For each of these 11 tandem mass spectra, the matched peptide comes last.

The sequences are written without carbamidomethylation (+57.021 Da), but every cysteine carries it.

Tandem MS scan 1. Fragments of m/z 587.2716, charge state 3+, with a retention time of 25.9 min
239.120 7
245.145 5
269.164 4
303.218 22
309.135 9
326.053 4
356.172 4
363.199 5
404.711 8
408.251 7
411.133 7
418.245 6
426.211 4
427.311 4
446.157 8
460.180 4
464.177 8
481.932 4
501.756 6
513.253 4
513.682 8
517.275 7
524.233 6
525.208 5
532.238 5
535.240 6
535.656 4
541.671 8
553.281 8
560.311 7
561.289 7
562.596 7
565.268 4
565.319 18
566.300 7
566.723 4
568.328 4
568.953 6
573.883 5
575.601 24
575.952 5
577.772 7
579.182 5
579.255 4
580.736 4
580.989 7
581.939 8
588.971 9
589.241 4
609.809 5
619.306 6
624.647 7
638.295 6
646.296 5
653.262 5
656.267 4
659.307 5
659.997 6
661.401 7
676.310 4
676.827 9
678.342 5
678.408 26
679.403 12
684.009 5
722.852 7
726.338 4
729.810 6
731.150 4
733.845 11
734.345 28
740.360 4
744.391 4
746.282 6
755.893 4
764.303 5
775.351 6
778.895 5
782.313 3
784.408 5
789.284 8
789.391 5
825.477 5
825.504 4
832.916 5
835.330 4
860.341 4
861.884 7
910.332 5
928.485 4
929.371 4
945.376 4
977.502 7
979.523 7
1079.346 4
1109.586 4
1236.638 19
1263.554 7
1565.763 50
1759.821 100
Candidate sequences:
1) GHVDDEEYHLFDKR (confidence 90%)
Elemental formula: C77H110N22O26
Share of listed intensity explained: 35%
Assignments: 1759.821 -> prec, 1565.763 -> y12, 678.408 -> y5, 303.218 -> y2, 1236.638 -> y9, 565.319 -> y4, 733.845 -> y11++, 464.177 -> b8-H2O++, 418.245 -> y3, 764.303 -> b7-H2O, 609.809 -> y9-H2O++, 653.262 -> b6, 945.376 -> b8, 782.313 -> b7

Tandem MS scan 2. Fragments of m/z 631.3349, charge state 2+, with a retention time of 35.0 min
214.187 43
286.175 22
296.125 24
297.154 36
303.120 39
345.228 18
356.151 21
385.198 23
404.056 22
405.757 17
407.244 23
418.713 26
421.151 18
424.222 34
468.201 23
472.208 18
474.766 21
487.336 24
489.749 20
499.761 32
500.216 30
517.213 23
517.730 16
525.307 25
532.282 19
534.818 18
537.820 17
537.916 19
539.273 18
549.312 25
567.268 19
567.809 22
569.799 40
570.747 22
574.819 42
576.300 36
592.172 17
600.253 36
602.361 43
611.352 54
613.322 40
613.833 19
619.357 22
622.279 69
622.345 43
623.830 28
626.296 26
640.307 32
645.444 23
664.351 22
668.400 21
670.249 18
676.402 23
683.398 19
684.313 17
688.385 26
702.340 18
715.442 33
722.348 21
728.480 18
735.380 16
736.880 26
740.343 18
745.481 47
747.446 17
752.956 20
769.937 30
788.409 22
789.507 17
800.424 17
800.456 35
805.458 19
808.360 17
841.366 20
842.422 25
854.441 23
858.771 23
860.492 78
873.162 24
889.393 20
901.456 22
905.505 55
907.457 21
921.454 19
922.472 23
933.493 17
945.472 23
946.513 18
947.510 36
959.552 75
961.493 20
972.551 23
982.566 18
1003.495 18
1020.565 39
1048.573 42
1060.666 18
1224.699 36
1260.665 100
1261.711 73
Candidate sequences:
1) CAAVDTVSLVAR (confidence 90%)
Elemental formula: C52H92N16O18S
Share of listed intensity explained: 8%
Assignments: 860.492 -> y8, 959.552 -> y9, 600.253 -> b6-H2O, 517.213 -> b5, 345.228 -> y3

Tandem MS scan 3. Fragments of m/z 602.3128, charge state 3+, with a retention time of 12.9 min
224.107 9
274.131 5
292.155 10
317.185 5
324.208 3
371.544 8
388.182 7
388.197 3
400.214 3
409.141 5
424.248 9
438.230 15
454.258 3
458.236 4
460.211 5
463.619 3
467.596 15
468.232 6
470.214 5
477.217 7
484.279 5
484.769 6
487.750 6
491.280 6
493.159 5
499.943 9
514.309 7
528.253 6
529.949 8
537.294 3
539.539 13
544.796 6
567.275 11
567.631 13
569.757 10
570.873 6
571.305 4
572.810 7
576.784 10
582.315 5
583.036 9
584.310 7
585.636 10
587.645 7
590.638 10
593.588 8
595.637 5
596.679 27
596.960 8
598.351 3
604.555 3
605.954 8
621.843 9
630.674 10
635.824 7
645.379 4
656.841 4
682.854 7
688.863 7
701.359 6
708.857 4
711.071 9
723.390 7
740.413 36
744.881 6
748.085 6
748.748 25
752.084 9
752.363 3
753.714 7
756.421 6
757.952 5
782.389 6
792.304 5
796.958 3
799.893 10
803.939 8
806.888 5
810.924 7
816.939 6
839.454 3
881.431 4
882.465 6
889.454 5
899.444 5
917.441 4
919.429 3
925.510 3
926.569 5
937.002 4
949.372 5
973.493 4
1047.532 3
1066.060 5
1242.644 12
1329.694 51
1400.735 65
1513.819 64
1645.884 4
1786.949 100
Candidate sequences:
1) QYLASTSEGKPERNPK (confidence 99%)
Elemental formula: C77H125N23O27
Share of listed intensity explained: 29%
Assignments: 1400.735 -> y13, 1513.819 -> y14, 1329.694 -> y12, 740.413 -> y6, 1242.644 -> y11, 621.843 -> y11++, 514.309 -> y4, 388.182 -> b3-NH3, 723.390 -> y6-NH3, 571.305 -> y10++, 458.236 -> b4-H2O, 656.841 -> y12-NH3++, 925.510 -> y8, 454.258 -> y8-H2O++, 919.429 -> b9-H2O, 1047.532 -> b10-H2O

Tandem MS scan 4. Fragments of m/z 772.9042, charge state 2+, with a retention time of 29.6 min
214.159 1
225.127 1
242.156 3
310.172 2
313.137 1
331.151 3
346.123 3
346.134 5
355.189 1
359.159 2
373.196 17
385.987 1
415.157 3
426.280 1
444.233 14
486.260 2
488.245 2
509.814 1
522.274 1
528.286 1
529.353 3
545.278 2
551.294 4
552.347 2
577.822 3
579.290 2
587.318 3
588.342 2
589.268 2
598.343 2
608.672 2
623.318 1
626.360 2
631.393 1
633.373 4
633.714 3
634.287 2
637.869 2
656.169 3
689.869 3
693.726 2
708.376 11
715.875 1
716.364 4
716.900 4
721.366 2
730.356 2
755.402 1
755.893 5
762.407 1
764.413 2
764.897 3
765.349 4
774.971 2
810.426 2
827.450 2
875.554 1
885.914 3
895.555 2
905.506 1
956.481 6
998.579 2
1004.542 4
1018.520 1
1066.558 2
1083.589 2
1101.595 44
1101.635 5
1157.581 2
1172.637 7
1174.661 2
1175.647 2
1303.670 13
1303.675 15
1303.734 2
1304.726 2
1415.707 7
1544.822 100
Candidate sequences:
1) LQMAPELEKETGAK (confidence 90%)
Elemental formula: C66H113N17O23S
Share of listed intensity explained: 59%
Assignments: 1544.822 -> prec, 1101.595 -> y10, 373.196 -> b3, 444.233 -> b4, 1303.670 -> y12, 1172.637 -> y11, 633.373 -> y6, 551.294 -> y10++, 1004.542 -> y9, 716.364 -> y13++, 242.156 -> b2, 577.822 -> y11-H2O++, 1083.589 -> y10-H2O, 359.159 -> internal-ETGA, 764.413 -> prec-NH3++, 488.245 -> y5-NH3, 225.127 -> b2-NH3, 214.159 -> a2, 762.407 -> y7, 355.189 -> b3-H2O

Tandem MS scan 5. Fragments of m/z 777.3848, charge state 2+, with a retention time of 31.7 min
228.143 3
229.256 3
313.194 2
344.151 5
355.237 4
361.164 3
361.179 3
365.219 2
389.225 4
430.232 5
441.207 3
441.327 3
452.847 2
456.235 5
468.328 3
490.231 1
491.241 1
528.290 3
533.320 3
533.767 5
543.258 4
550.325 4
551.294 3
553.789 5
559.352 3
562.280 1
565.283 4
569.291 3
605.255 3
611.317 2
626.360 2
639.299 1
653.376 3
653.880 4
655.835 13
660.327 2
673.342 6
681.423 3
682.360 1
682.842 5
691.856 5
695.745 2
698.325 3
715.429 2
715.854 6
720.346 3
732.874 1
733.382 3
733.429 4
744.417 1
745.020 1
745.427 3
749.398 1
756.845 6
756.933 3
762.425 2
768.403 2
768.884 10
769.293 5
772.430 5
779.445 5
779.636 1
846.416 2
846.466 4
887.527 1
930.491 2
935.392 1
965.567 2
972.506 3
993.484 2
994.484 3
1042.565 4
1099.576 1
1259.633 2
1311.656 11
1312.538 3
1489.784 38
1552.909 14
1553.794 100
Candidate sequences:
1) ATAFGLM[Oxidation]KIDEEGR (confidence 90%)
Elemental formula: C66H108N18O23S
Share of listed intensity explained: 14%
Assignments: 655.835 -> y11++, 768.884 -> prec-NH3++, 344.151 -> y3-NH3, 553.789 -> y9++, 682.842 -> y12-NH3++, 1042.565 -> y9-CH4SO, 605.255 -> y5, 361.179 -> y3, 846.416 -> y7, 768.403 -> prec-H2O++, 993.484 -> y8, 732.874 -> y13-H2O++, 490.231 -> y4

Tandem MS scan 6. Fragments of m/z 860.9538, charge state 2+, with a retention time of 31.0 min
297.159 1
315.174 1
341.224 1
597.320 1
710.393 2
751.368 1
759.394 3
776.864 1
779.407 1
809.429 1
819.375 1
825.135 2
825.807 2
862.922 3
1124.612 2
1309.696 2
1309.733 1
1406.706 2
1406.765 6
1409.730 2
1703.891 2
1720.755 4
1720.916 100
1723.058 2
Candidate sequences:
1) GKEPKDEVQIYTWK (confidence 90%)
Elemental formula: C79H121N19O24
Share of listed intensity explained: 8%
Assignments: 759.394 -> y12-H2O++, 1406.706 -> y11, 1124.612 -> b10, 1309.696 -> y10, 710.393 -> y5, 297.159 -> b3-H2O

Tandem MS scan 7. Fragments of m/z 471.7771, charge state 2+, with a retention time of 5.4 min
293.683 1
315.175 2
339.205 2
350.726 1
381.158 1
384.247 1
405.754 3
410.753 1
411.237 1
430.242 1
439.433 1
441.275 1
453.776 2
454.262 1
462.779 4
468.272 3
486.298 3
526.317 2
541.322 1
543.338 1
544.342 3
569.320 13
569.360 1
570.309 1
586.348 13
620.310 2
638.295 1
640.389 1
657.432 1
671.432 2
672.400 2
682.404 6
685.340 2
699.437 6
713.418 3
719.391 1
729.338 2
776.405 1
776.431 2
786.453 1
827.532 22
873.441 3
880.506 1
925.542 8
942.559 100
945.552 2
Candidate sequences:
1) DKLTGRPR (confidence 90%)
Elemental formula: C39H71N15O12
Share of listed intensity explained: 31%
Assignments: 827.532 -> y7, 569.320 -> y5-NH3, 586.348 -> y5, 699.437 -> y6, 682.404 -> y6-NH3, 462.779 -> prec-H2O++, 405.754 -> y7-NH3++, 468.272 -> y4-NH3, 315.175 -> internal-TGR, 339.205 -> b3-H2O

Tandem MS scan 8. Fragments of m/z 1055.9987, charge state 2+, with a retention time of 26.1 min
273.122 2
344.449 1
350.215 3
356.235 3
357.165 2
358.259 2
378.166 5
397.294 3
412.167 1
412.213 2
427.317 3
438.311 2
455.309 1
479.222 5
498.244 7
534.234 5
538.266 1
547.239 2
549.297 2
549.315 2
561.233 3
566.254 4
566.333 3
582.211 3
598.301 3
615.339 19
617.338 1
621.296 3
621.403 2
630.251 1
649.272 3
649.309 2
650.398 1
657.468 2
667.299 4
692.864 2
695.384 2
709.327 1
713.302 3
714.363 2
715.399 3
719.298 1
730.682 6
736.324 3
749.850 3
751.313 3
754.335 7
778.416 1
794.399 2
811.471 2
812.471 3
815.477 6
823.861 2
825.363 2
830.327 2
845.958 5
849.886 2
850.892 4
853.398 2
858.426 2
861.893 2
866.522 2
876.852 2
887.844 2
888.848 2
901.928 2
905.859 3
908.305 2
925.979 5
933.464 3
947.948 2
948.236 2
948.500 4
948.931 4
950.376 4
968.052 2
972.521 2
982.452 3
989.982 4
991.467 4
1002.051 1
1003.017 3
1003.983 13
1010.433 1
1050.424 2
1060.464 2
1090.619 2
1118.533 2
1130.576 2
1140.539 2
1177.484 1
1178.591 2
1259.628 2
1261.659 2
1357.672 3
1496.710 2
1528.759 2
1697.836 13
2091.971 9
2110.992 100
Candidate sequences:
1) INKVCPVCSAEVSTSTSGQS (confidence 90%)
Elemental formula: C84H143N25O34S2
Share of listed intensity explained: 19%
Assignments: 615.339 -> b5, 754.335 -> y8, 378.166 -> y4, 479.222 -> y5, 667.299 -> y7, 566.254 -> y6, 621.296 -> b11-NH3++, 982.452 -> y10, 1357.672 -> b12, 736.324 -> y8-H2O, 356.235 -> b3, 598.301 -> b5-NH3, 273.122 -> y3-H2O, 1140.539 -> y12, 811.471 -> b7, 858.426 -> b16-H2O++, 901.928 -> b17-H2O++, 1528.759 -> b14-NH3, 853.398 -> y9, 455.309 -> b4

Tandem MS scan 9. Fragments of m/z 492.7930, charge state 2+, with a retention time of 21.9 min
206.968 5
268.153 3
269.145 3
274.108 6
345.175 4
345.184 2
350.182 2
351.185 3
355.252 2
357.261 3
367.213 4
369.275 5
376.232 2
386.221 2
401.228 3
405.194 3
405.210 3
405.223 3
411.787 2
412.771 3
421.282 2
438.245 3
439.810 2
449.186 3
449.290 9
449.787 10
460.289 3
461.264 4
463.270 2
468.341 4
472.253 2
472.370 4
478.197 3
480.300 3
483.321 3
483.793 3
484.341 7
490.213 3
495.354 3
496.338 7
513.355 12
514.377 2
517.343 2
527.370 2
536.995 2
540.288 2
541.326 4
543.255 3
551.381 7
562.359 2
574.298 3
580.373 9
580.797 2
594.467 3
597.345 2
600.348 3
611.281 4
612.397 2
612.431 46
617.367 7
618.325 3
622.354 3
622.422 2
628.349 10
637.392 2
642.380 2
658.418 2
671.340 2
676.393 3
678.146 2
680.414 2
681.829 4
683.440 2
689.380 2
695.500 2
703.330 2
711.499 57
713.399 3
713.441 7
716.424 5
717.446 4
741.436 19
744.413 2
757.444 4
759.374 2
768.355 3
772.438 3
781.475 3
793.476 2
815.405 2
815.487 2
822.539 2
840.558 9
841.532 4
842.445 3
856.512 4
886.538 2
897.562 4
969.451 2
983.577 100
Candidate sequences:
1) SGEVVRLPK (confidence 99%)
Elemental formula: C43H77N13O13
Share of listed intensity explained: 36%
Assignments: 711.499 -> y6, 612.431 -> y5, 741.436 -> b7, 513.355 -> y4, 628.349 -> b6, 840.558 -> y7, 449.290 -> y8++, 496.338 -> y4-NH3, 713.441 -> a7, 274.108 -> b3, 897.562 -> y8, 483.793 -> prec-H2O++, 357.261 -> y3, 822.539 -> y7-H2O, 355.252 -> internal-VVR, 472.253 -> b5

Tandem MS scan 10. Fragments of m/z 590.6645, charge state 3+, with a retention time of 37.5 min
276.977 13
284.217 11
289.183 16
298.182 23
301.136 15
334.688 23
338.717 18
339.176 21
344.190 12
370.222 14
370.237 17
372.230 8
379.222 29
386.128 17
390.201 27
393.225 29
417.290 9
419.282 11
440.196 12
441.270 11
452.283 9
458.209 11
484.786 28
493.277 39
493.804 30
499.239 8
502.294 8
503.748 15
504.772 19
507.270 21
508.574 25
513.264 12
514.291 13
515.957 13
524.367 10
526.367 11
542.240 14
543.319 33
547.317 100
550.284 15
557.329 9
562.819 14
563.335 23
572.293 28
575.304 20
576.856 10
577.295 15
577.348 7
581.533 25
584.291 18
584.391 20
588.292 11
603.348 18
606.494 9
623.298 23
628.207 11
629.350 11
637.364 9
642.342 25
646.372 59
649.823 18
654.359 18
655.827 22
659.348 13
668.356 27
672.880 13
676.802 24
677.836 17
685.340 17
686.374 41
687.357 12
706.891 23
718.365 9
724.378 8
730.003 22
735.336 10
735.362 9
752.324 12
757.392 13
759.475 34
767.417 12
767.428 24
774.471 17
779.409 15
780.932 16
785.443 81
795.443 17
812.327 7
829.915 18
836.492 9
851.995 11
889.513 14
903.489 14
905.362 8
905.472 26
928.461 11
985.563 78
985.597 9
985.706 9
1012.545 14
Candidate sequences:
1) KKAPCTVPEIVMLQR (confidence 90%)
Elemental formula: C77H136N22O21S2
Share of listed intensity explained: 32%
Assignments: 547.317 -> y4, 785.443 -> b7, 985.563 -> y8, 646.372 -> y5, 686.374 -> b6, 493.277 -> y8++, 759.475 -> y6, 393.225 -> b7++, 668.356 -> b6-H2O, 767.428 -> b7-H2O, 334.688 -> b6-H2O++, 603.348 -> b11-H2O++, 562.819 -> b10++, 757.392 -> y13++, 458.209 -> internal-PCTV, 629.350 -> y5-NH3

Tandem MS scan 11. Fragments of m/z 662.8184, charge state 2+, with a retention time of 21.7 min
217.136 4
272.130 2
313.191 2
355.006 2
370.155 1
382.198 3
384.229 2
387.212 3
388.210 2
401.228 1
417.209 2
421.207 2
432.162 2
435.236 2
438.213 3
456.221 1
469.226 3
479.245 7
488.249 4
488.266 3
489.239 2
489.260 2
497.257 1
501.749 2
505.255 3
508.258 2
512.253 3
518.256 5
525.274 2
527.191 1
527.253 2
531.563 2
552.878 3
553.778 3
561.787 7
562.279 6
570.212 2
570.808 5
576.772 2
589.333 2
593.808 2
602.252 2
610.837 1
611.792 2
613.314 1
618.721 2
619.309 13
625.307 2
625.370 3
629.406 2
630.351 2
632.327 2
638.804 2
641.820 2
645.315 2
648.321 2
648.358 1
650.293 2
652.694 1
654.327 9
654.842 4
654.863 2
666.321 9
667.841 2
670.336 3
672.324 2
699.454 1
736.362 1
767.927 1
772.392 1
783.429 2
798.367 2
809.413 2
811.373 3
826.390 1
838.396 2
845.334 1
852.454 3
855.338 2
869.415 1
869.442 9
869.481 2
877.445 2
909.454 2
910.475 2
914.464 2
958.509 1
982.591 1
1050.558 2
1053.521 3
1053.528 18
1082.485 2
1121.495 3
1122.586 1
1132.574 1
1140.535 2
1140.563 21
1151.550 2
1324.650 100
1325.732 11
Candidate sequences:
1) SPSPSPFHTPDR (confidence 90%)
Elemental formula: C58H85N17O19
Share of listed intensity explained: 9%
Assignments: 619.309 -> y11++, 518.256 -> b10++, 488.249 -> y4, 1053.521 -> y9, 1140.535 -> y10, 527.253 -> y9++, 272.130 -> y2-H2O, 625.307 -> y5, 869.415 -> y7

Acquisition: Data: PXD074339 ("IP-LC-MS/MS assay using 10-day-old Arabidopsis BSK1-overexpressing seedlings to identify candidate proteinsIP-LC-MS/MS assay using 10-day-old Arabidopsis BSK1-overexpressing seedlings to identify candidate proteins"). Species of origin: Arabidopsis thaliana. Sample conditions: material: seedlings; time: 10 days; extract: anti-GFP immunoprecipitation. Protease for the digest: trypsin. Fragmentation: CID; instrument: timsTOF Pro.